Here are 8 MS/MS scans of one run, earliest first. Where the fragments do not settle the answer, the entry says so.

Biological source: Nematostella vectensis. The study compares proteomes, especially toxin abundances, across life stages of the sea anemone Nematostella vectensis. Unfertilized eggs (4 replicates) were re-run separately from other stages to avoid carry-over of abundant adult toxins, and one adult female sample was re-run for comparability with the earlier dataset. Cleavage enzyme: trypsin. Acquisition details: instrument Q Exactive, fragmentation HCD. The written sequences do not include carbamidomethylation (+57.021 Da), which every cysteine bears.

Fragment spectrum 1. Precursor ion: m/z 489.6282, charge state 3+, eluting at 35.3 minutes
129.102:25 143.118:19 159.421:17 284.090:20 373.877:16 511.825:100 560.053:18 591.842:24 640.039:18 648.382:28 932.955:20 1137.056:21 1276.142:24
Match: AVLCPTKPAKKPR isolated at M+1
Match confidence: high, 90%
Explained peaks:
129.102 25 ?
143.118 19 a2
159.421 17 ?
284.090 20 ?
373.877 16 ?
511.825 100 y9^2
560.053 18 ?
591.842 24 y10^2
640.039 18 ?
648.382 28 y11^2
932.955 20 ?
1137.056 21 ?
1276.142 24 ?

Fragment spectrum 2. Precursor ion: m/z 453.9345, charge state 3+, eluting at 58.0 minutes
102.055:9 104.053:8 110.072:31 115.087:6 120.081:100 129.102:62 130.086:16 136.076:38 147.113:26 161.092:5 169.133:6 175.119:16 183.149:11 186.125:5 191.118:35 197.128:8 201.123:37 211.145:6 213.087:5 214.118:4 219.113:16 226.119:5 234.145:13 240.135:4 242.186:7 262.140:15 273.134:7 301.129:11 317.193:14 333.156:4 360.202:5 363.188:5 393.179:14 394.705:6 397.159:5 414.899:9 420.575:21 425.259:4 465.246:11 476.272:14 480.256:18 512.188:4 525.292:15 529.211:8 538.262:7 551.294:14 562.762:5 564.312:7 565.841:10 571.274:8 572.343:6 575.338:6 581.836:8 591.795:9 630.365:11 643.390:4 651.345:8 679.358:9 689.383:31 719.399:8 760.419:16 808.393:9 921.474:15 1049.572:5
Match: VPLKLEQAYAAR isolated at M+1
Match confidence: very high, 99%
Explained peaks:
102.055 9 imm. E
104.053 8 ?
110.072 31 ?
115.087 6 ?
120.081 100 ?
129.102 62 ?
130.086 16 ?
136.076 38 imm. Y
147.113 26 ?
161.092 5 ?
169.133 6 a2
175.119 16 y1
183.149 11 ?
186.125 5 ?
191.118 35 ?
197.128 8 b2
201.123 37 ?
211.145 6 b4-17^2
213.087 5 ?
214.118 4 ?
219.113 16 ?
226.119 5 ?
234.145 13 ?
240.135 4 ?
242.186 7 ?
262.140 15 ?
273.134 7 ?
301.129 11 ?
317.193 14 y3
333.156 4 ?
360.202 5 ?
363.188 5 ?
393.179 14 ?
394.705 6 ?
397.159 5 ?
414.899 9 ?
420.575 21 y11^3
425.259 4 ?
465.246 11 ?
476.272 14 ?
480.256 18 y4
512.188 4 ?
525.292 15 y9^2
529.211 8 ?
538.262 7 ?
551.294 14 y5
562.762 5 ?
564.312 7 ?
565.841 10 ?
571.274 8 ?
572.343 6 ?
575.338 6 ?
581.836 8 y10^2
591.795 9 ?
630.365 11 y11^2
643.390 4 ?
651.345 8 ?
679.358 9 y6
689.383 31 ?
719.399 8 ?
760.419 16 ?
808.393 9 y7
921.474 15 y8
1049.572 5 y9

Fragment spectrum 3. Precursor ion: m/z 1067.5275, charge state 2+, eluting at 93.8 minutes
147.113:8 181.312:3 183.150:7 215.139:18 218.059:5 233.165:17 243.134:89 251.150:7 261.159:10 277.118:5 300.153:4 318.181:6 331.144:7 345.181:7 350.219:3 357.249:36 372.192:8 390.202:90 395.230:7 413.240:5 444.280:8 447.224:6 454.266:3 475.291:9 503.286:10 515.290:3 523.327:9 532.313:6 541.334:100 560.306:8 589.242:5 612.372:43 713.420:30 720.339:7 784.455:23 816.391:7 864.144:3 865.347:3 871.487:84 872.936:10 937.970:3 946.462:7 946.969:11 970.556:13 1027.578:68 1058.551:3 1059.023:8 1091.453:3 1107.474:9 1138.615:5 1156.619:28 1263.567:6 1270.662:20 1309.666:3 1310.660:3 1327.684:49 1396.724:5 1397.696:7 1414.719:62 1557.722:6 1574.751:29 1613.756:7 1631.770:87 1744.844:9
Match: unassigned

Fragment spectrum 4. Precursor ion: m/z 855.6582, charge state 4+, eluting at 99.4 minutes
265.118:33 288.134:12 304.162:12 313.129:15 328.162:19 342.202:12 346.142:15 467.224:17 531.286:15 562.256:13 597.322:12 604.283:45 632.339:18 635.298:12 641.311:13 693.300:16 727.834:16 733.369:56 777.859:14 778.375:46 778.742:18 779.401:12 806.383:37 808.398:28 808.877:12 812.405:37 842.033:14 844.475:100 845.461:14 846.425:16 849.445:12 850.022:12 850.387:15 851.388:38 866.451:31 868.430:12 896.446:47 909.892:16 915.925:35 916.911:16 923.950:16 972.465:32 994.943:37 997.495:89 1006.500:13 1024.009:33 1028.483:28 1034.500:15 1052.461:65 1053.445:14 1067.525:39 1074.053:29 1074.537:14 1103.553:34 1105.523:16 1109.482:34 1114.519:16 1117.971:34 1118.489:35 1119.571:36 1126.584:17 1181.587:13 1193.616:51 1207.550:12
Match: TKHENSVFTVM(ox)ENTLVGYCPVTYTTLNER
Match confidence: low, 40%
Explained peaks:
265.118 33 ?
288.134 12 ?
304.162 12 y2
313.129 15 ?
328.162 19 ?
342.202 12 ?
346.142 15 ?
467.224 17 ?
531.286 15 y4
562.256 13 ?
597.322 12 y10^2
604.283 45 ?
632.339 18 y5
635.298 12 ?
641.311 13 ?
693.300 16 ?
727.834 16 ?
733.369 56 ?
777.859 14 ?
778.375 46 b7-18
778.742 18 ?
779.401 12 ?
806.383 37 ?
808.398 28 b21^3
808.877 12 b14-18^2
812.405 37 ?
842.033 14 ?
844.475 100 ?
845.461 14 ?
846.425 16 ?
849.445 12 ?
850.022 12 ?
850.387 15 ?
851.388 38 p-17^4
866.451 31 ?
868.430 12 ?
896.446 47 y7
909.892 16 ?
915.925 35 ?
916.911 16 ?
923.950 16 b16^2
972.465 32 ?
994.943 37 ?
997.495 89 y8
1006.500 13 ?
1024.009 33 ?
1028.483 28 ?
1034.500 15 ?
1052.461 65 ?
1053.445 14 ?
1067.525 39 ?
1074.053 29 ?
1074.537 14 ?
1103.553 34 ?
1105.523 16 ?
1109.482 34 ?
1114.519 16 ?
1117.971 34 ?
1118.489 35 ?
1119.571 36 ?
1126.584 17 ?
1181.587 13 ?
1193.616 51 y10
1207.550 12 ?

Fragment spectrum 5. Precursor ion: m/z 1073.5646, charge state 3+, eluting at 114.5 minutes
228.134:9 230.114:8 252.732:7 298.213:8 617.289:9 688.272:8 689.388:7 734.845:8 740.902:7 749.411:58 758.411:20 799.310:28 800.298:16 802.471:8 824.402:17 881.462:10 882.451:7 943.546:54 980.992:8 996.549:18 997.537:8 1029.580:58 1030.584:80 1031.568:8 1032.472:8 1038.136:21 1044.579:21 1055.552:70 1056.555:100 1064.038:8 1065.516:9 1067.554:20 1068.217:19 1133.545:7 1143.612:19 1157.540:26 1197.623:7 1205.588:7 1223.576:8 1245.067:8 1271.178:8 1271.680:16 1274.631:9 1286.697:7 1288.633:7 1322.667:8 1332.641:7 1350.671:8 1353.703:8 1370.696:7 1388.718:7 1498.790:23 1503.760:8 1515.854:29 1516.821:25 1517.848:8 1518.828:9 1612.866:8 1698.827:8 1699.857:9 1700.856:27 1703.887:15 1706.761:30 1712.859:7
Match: LGTNQYFIQGRPTEVDALAFGHINSILSR isolated at M+1
Match confidence: high, 85%
Explained peaks:
228.134 9 ?
230.114 8 ?
252.732 7 ?
298.213 8 ?
617.289 9 ?
688.272 8 ?
689.388 7 y6
734.845 8 ?
740.902 7 ?
749.411 58 ?
758.411 20 ?
799.310 28 ?
800.298 16 ?
802.471 8 y7
824.402 17 ?
881.462 10 ?
882.451 7 ?
943.546 54 ?
980.992 8 ?
996.549 18 y9
997.537 8 ?
1029.580 58 ?
1030.584 80 ?
1031.568 8 ?
1032.472 8 ?
1038.136 21 ?
1044.579 21 ?
1055.552 70 ?
1056.555 100 ?
1064.038 8 ?
1065.516 9 b9
1067.554 20 p-17^3
1068.217 19 ?
1133.545 7 ?
1143.612 19 y10
1157.540 26 ?
1197.623 7 y11-17
1205.588 7 ?
1223.576 8 ?
1245.067 8 ?
1271.178 8 y23^2
1271.680 16 y23^2 isotope
1274.631 9 ?
1286.697 7 ?
1288.633 7 ?
1322.667 8 ?
1332.641 7 ?
1350.671 8 ?
1353.703 8 ?
1370.696 7 ?
1388.718 7 ?
1498.790 23 ?
1503.760 8 ?
1515.854 29 ?
1516.821 25 ?
1517.848 8 ?
1518.828 9 ?
1612.866 8 y15
1698.827 8 ?
1699.857 9 ?
1700.856 27 ?
1703.887 15 ?
1706.761 30 ?
1712.859 7 ?

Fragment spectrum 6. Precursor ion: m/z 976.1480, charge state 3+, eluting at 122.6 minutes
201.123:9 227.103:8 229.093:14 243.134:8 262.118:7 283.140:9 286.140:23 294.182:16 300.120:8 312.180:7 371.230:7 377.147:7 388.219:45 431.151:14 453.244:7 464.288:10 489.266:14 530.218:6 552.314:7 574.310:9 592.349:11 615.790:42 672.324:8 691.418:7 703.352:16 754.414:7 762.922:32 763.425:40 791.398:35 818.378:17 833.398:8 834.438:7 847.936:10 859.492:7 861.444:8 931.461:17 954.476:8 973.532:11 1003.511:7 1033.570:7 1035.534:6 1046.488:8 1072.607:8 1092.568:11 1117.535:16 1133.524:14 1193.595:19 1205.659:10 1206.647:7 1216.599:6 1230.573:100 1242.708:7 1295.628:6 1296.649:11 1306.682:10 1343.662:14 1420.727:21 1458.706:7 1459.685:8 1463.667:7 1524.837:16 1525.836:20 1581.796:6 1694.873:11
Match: GLDIDDVKHVINFDLPSDIDEYVHR isolated at M+2
Match confidence: very high, 99%
Explained peaks:
201.123 9 ?
227.103 8 ?
229.093 14 ?
243.134 8 ?
262.118 7 int. NF
283.140 9 ?
286.140 23 b3
294.182 16 ?
300.120 8 int. PSD
312.180 7 y2
371.230 7 ?
377.147 7 int. NFD
388.219 45 ?
431.151 14 ?
453.244 7 ?
464.288 10 ?
489.266 14 ?
530.218 6 ?
552.314 7 ?
574.310 9 y4
592.349 11 ?
615.790 42 y10^2
672.324 8 ?
691.418 7 ?
703.352 16 y5
754.414 7 ?
762.922 32 ?
763.425 40 ?
791.398 35 b14^2
818.378 17 y6
833.398 8 ?
834.438 7 ?
847.936 10 b15^2
859.492 7 ?
861.444 8 ?
931.461 17 y7
954.476 8 ?
973.532 11 ?
1003.511 7 ?
1033.570 7 ?
1035.534 6 ?
1046.488 8 y8
1072.607 8 ?
1092.568 11 b10
1117.535 16 ?
1133.524 14 y9
1193.595 19 ?
1205.659 10 b11
1206.647 7 ?
1216.599 6 ?
1230.573 100 y10
1242.708 7 ?
1295.628 6 ?
1296.649 11 ?
1306.682 10 ?
1343.662 14 y11
1420.727 21 ?
1458.706 7 ?
1459.685 8 ?
1463.667 7 ?
1524.837 16 ?
1525.836 20 ?
1581.796 6 b14
1694.873 11 b15

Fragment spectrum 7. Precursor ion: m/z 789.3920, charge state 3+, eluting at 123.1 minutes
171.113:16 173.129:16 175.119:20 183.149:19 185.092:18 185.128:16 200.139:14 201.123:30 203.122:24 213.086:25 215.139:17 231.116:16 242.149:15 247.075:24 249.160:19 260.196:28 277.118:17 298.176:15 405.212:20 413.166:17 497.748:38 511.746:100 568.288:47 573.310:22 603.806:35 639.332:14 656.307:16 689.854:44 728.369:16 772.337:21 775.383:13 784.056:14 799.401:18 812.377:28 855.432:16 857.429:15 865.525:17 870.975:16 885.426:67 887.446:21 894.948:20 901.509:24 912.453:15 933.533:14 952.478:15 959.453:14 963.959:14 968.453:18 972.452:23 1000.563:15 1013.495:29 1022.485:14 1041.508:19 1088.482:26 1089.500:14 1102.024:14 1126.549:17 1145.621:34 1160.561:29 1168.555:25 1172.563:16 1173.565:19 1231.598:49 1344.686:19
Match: (carb)-MERPSQLHLAFTCLSEYLK
Match confidence: low, 45%
Explained peaks:
171.113 16 ?
173.129 16 ?
175.119 20 ?
183.149 19 ?
185.092 18 ?
185.128 16 ?
200.139 14 ?
201.123 30 ?
203.122 24 ?
213.086 25 ?
215.139 17 ?
231.116 16 ?
242.149 15 ?
247.075 24 ?
249.160 19 ?
260.196 28 y2
277.118 17 ?
298.176 15 ?
405.212 20 ?
413.166 17 ?
497.748 38 ?
511.746 100 b8^2
568.288 47 b9^2
573.310 22 ?
603.806 35 b10^2
639.332 14 y5
656.307 16 ?
689.854 44 ?
728.369 16 ?
772.337 21 b6
775.383 13 ?
784.056 14 ?
799.401 18 ?
812.377 28 ?
855.432 16 ?
857.429 15 a7
865.525 17 ?
870.975 16 ?
885.426 67 b7
887.446 21 ?
894.948 20 ?
901.509 24 ?
912.453 15 y7
933.533 14 ?
952.478 15 ?
959.453 14 ?
963.959 14 b16-17^2
968.453 18 ?
972.452 23 b16^2
1000.563 15 ?
1013.495 29 y8
1022.485 14 b8
1041.508 19 ?
1088.482 26 ?
1089.500 14 ?
1102.024 14 b18-17^2
1126.549 17 ?
1145.621 34 ?
1160.561 29 y9
1168.555 25 ?
1172.563 16 ?
1173.565 19 ?
1231.598 49 y10
1344.686 19 y11

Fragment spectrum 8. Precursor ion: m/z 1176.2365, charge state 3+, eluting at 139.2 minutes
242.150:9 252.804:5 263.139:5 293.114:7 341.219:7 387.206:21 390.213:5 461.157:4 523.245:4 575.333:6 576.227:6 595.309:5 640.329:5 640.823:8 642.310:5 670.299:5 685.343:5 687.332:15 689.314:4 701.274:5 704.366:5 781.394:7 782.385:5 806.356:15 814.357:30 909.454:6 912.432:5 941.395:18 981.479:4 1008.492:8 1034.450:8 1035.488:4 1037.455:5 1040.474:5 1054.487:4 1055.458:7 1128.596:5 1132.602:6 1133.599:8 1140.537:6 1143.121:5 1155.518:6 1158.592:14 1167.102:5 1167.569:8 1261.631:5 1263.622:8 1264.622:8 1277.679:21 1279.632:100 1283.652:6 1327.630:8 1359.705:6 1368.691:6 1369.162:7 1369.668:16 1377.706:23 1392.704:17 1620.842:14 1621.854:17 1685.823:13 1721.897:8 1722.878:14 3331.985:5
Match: ILCWNPNEQTAGNEIVYELPTTAQWSFDVK isolated at M+3
Match confidence: high, 90%
Explained peaks:
242.150 9 ?
252.804 5 ?
263.139 5 ?
293.114 7 ?
341.219 7 ?
387.206 21 b3
390.213 5 ?
461.157 4 ?
523.245 4 ?
575.333 6 ?
576.227 6 ?
595.309 5 y5
640.329 5 y11^2
640.823 8 ?
642.310 5 ?
670.299 5 b5-17
685.343 5 ?
687.332 15 b5
689.314 4 ?
701.274 5 ?
704.366 5 ?
781.394 7 y6
782.385 5 ?
806.356 15 ?
814.357 30 ?
909.454 6 y7
912.432 5 ?
941.395 18 ?
981.479 4 ?
1008.492 8 ?
1034.450 8 ?
1035.488 4 ?
1037.455 5 ?
1040.474 5 ?
1054.487 4 ?
1055.458 7 ?
1128.596 5 ?
1132.602 6 ?
1133.599 8 ?
1140.537 6 ?
1143.121 5 ?
1155.518 6 b9
1158.592 14 ?
1167.102 5 ?
1167.569 8 ?
1261.631 5 y11-18
1263.622 8 ?
1264.622 8 ?
1277.679 21 ?
1279.632 100 y11
1283.652 6 ?
1327.630 8 b11
1359.705 6 ?
1368.691 6 ?
1369.162 7 ?
1369.668 16 ?
1377.706 23 ?
1392.704 17 y12
1620.842 14 ?
1621.854 17 ?
1685.823 13 ?
1721.897 8 ?
1722.878 14 ?
3331.985 5 ?